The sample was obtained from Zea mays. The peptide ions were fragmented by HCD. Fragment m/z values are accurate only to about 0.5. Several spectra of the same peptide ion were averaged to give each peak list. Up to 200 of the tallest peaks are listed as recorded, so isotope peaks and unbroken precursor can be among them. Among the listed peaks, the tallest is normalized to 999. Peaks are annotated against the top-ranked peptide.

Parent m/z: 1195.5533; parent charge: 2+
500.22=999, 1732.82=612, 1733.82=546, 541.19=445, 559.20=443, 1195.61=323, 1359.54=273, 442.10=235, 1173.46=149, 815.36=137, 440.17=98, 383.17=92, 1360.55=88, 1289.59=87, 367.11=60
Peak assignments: y4 at 500.22, b6-H2O at 541.19, b6 at 559.20, y10 at 1173.46, y12 at 1359.54, y12 M+1 at 1360.55, y15 at 1732.82, y15 M+1 at 1733.82
Possible sequences:
  VTGTAEVPYLADENADEDPDLR	60%